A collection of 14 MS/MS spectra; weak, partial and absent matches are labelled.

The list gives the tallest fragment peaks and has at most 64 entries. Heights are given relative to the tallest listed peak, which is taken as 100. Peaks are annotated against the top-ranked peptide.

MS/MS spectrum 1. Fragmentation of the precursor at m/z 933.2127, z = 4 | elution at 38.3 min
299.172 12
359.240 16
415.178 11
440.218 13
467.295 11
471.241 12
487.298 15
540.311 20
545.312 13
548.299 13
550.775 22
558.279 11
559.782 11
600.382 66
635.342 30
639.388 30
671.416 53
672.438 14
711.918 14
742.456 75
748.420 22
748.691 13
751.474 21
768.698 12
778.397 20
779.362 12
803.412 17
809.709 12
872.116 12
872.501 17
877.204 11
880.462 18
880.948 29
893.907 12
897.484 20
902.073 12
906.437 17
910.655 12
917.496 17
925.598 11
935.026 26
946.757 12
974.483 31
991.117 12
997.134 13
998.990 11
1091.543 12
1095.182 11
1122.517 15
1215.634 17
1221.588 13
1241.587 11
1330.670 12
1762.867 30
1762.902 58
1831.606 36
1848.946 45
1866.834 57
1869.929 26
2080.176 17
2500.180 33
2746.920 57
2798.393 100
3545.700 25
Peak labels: -
Possible peptides: not identified

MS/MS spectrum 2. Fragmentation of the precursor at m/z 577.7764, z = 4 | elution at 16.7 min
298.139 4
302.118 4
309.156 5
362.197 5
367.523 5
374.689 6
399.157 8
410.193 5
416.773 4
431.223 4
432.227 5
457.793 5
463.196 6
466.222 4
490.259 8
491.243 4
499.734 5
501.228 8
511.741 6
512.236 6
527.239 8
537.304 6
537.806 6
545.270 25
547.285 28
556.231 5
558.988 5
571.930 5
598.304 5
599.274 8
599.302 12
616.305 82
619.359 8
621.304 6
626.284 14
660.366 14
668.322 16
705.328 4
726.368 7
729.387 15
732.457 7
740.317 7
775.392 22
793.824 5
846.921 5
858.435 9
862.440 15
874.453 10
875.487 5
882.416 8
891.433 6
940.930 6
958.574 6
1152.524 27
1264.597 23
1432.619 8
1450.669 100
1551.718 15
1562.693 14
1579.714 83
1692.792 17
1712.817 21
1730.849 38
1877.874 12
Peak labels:
y4 362.20
y5 431.22
y6 545.27
y7 616.31
y8 729.39
y9 858.44
b8++ 511.74
b10 1264.60
b11++ 668.32
b12 1450.67
b13 1579.71
b13+++ 527.24
b14 1692.79
b15++ 882.42
b16 1877.87
y7-H2O 598.30
y7-NH3 599.27
b13-NH3 1562.69
a13 1551.72
Possible peptides:
#1 RHAEQERDELADEIANS(-h2o)ASGK, unlikely
#2 RHAEQERDELADEIANSAS(-h2o)GK, unlikely

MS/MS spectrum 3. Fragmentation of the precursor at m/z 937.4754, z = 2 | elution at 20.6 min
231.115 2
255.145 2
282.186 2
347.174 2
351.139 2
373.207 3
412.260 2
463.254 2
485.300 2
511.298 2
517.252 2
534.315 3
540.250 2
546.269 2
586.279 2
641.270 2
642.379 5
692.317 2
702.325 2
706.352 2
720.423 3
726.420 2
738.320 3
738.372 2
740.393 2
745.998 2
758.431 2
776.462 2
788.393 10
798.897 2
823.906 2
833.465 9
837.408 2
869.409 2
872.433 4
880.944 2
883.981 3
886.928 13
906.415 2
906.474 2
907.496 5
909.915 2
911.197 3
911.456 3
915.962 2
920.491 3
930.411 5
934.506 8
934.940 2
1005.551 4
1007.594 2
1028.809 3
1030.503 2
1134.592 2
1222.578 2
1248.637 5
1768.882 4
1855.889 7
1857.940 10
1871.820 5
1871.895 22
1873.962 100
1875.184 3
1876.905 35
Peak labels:
y7 833.47
y8 934.51
y9 1005.55
y10 1134.59
y11 1248.64
y12++ 706.35
y14++ 837.41
y15++ 880.94
b4 463.25
b7 869.41
y2-NH3 255.15
y15-NH3++ 872.43
b3-H2O 282.19
Possible peptides:
#1 ISVYYNEATGGK(cam)YVPR, possible

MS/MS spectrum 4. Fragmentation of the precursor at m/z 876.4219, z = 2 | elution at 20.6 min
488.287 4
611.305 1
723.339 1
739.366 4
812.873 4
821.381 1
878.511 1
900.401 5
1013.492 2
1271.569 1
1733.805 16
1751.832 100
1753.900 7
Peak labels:
y4 488.29
y7 900.40
y8 1013.49
y10 1271.57
b6 739.37
y6-NH3 723.34
Possible peptides:
#1 KQE(-h2o)LEEIC(cam)HDLEAR, unlikely
#2 KQELEE(-h2o)IC(cam)HDLEAR, unlikely

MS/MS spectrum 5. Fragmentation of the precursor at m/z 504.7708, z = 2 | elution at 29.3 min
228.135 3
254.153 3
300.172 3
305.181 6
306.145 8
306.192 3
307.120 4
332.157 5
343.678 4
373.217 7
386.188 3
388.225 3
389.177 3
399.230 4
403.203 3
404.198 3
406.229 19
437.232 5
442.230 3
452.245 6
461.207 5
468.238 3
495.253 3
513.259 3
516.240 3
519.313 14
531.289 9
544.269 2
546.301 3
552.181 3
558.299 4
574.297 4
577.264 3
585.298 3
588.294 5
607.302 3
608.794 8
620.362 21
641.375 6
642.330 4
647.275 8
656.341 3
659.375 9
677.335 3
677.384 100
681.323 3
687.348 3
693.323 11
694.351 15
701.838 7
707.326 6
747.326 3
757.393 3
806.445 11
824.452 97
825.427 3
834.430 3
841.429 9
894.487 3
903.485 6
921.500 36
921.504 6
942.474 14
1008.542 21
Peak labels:
y3 305.18
y4 406.23
y5 519.31
y6 620.36
y7 677.38
y8 824.45
y9 921.50
b3 332.16
b4 389.18
y4-H2O 388.23
y7-H2O 659.38
y8-H2O 806.45
y9-H2O 903.49
y9-H2O++ 452.25
b6-H2O 585.30
int(FGT) 306.15
Possible peptides:
#1 SPFGTITSAK, confident
Modifications: none | Formula: C45H73N11O15 | Calculated mass: 1007.5288 Da | Explained intensity: 54%

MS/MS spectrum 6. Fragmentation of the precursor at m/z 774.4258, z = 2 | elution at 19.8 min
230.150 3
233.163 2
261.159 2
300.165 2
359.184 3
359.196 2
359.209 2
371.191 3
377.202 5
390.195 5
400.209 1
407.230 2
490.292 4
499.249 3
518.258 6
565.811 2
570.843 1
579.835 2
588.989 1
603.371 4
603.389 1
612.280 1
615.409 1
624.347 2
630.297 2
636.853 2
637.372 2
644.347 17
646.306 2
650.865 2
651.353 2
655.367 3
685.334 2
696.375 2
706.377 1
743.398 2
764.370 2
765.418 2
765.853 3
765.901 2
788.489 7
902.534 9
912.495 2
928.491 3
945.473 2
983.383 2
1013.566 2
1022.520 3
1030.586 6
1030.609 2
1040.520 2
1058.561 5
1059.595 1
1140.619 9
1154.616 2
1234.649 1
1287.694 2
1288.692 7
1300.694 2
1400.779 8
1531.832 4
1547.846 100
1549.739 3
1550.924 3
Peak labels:
y3 377.20
y4 490.29
y5 603.37
y6 788.49
y7 902.53
y8 1030.59
y9++ 579.84
y10 1287.69
y10++ 644.35
y11 1400.78
b2 261.16
b3 390.20
b4 518.26
b7 945.47
b8 1058.56
b10 1300.69
y2-H2O 230.15
y3-H2O 359.20
y8-NH3 1013.57
y9-H2O 1140.62
b9-NH3 1154.62
a2 233.16
prec-H2O++ 765.42
prec-NH3++ 765.90
prec 1547.85
int(LEQ) 371.19
int(LEQQ) 499.25
Possible peptides:
#1 FLEQQNK(cam)LLETK, probable
Modifications: carbamidomethylation on K7 | Formula: C69H114N18O22 | Calculated mass: 1546.8355 Da | Explained intensity: 73%

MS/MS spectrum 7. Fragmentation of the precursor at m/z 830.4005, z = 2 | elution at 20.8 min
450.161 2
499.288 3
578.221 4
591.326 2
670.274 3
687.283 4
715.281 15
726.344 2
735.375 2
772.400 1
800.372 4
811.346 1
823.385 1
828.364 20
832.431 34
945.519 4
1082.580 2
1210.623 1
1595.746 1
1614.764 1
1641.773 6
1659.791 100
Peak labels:
y5 591.33
y7 735.38
y8 832.43
y9 945.52
y10 1082.58
y11 1210.62
b3 450.16
b4 578.22
b5 715.28
b6 828.36
b6-NH3 811.35
a5 687.28
a6 800.37
prec 1659.79
Possible peptides:
#1 (cam)-YNDQHIPGSPFTAR, unlikely

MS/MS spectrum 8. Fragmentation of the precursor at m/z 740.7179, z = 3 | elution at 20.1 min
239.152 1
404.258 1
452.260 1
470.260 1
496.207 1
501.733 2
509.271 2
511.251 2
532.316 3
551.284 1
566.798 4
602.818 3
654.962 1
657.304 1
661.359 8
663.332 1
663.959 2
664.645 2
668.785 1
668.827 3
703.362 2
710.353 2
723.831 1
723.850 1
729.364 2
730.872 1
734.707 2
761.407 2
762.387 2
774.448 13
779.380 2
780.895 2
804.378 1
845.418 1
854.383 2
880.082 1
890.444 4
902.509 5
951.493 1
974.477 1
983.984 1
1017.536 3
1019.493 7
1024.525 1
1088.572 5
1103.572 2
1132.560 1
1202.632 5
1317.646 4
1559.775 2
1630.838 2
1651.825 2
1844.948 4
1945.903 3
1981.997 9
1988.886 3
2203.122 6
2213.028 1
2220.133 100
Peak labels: -
Possible peptides: unidentified

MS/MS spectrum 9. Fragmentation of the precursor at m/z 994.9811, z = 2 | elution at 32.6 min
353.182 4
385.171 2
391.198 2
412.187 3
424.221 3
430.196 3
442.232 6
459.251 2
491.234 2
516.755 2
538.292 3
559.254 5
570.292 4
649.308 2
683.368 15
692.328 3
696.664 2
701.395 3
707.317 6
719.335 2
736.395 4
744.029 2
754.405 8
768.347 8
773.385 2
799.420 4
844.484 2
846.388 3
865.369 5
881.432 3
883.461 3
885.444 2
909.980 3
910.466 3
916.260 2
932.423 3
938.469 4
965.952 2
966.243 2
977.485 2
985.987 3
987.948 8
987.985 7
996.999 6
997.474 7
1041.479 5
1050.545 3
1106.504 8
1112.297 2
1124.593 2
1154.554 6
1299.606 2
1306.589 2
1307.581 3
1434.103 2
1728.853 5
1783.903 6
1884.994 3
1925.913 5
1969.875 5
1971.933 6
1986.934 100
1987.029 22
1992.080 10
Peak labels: -
Possible peptides: no peptide assigned

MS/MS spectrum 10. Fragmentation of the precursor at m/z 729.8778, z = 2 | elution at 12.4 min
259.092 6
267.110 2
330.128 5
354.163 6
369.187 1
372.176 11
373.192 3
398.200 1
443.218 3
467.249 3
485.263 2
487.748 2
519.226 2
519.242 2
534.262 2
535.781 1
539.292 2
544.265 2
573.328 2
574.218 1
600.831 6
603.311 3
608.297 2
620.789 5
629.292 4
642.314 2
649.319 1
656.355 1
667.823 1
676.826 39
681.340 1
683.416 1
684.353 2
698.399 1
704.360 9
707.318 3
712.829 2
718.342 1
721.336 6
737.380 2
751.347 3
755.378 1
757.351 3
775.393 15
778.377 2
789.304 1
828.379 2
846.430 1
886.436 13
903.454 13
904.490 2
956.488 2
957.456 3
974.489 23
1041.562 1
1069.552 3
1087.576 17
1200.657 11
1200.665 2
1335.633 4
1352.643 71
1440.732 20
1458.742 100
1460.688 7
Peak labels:
y4 519.24
y5 704.36
y6 775.39
y7 903.45
y8 974.49
y8++ 487.75
y9 1087.58
y10 1200.66
y10++ 600.83
b2 259.09
b3 372.18
b4 485.26
b6 684.35
b9 1069.55
y7-NH3 886.44
y8-H2O 956.49
y8-NH3 957.46
y9-NH3++ 535.78
y11-H2O++ 656.36
b3-H2O 354.16
b4-H2O 467.25
b7-H2O 737.38
a9 1041.56
prec 1458.74
Possible peptides:
#1 EEILAQAK(cam)ENEK, likely

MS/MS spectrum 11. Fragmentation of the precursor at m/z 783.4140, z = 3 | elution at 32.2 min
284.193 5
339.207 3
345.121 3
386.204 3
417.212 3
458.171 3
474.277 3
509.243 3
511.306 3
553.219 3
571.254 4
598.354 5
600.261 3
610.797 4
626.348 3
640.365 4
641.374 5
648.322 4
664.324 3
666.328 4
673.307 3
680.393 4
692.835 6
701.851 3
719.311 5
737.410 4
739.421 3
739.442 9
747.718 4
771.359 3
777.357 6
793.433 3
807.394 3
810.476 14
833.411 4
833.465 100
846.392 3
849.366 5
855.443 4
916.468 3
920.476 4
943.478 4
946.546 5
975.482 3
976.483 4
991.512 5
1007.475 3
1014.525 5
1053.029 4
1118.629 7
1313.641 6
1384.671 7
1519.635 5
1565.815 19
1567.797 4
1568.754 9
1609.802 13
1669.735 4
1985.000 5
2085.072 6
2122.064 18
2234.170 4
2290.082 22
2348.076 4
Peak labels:
y7 833.47
y8 946.55
y10 1118.63
y15 1609.80
y18++ 976.48
y20 2122.06
b3 284.19
b6 640.37
b7 739.44
b8 810.48
b10 1014.53
y20-NH3++ 1053.03
b8-NH3 793.43
b13-H2O 1313.64
b14-H2O 1384.67
Possible peptides:
#1 IIGLDQVAGM(ox)SETALPGAFK(cam)TR, unlikely

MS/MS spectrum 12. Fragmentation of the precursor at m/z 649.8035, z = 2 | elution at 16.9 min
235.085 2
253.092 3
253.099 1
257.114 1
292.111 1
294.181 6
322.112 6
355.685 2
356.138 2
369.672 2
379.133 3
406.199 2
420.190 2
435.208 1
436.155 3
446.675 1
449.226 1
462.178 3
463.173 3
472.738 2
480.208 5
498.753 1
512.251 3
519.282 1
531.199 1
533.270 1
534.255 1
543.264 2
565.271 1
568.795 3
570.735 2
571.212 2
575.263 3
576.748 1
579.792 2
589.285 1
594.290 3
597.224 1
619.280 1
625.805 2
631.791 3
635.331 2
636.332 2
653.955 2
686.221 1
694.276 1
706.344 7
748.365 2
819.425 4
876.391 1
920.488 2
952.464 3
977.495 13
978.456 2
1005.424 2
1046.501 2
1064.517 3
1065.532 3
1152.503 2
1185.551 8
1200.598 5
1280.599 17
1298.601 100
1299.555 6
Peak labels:
y2 294.18
y6 706.34
y7 819.43
y8 920.49
y9 977.50
y10 1064.52
b2 235.09
b3 322.11
b4 379.13
b9 876.39
b10 1005.42
b11 1152.50
b11++ 576.75
y3-NH3 406.20
y4-H2O 534.26
y10-H2O 1046.50
b5-H2O 462.18
b6-H2O 575.26
prec 1298.60
Possible peptides:
#1 D(-h2o)HSGTLGPEEFK, possible
#2 DHS(-h2o)GTLGPEEFK, unlikely
Organism: Mus musculus

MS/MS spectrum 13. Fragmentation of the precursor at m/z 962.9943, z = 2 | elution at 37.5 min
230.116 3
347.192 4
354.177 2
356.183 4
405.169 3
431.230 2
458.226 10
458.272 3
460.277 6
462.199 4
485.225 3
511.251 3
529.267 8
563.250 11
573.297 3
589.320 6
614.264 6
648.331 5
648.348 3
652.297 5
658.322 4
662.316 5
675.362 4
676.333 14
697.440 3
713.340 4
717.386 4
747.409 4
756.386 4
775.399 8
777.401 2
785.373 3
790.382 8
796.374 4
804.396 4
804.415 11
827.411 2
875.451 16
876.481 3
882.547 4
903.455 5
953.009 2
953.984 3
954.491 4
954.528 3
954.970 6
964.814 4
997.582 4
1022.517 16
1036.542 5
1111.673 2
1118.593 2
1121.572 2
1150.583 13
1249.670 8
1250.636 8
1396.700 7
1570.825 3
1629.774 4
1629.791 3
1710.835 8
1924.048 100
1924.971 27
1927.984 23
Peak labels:
y3 347.19
y4 460.28
y5 589.32
y6 717.39
y7 804.42
y8 875.45
y9 1022.52
y10 1150.58
y12 1396.70
y14++ 827.41
y15 1710.84
b4 458.23
b5 529.27
b6 676.33
b7 775.40
b8 903.46
b10 1121.57
b5-H2O 511.25
b6-H2O 658.32
a7 747.41
prec-H2O++ 953.98
prec 1924.97
int(GE(cam)AF) 462.20
prec-H2O++ iso1 954.49
Possible peptides:
#1 ITGE(cam)AFVQFASQELAEK, possible
#2 (cam)-ITGEAFVQFASQELAEK, unlikely
Organism: Mus musculus

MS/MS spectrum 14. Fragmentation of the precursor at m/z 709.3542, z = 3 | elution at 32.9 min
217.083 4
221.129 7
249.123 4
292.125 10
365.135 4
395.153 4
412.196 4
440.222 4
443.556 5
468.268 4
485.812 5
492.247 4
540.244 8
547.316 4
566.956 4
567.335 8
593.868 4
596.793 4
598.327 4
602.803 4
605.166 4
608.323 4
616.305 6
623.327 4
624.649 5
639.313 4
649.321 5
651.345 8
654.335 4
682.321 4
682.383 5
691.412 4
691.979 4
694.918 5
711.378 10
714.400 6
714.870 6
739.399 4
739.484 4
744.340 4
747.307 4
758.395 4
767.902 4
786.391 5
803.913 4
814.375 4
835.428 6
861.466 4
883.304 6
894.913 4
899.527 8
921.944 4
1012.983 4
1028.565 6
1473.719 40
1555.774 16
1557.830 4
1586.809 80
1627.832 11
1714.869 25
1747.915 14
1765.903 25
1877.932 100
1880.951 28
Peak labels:
y4 468.27
y5 567.34
y6 714.40
y7 899.53
y8 1028.57
y10++ 651.35
y12 1473.72
y13 1586.81
y14 1714.87
y15 1877.93
b2 249.12
b4 540.24
a2 221.13
Possible peptides:
#1 TFYQIGDSWEK(cam)FVHGVR, likely

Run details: Taxonomy: Mus musculus. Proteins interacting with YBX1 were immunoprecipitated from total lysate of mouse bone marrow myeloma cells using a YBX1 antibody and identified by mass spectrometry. Sample conditions: material: bone marrow myeloma cells; treatment: immunoprecipitation with anti-YBX1 antibody; extract: YBX1 immunoprecipitate, in-gel trypsin digest. Protease: trypsin. MS instrument: Q Exactive HF | fragmentation: CID.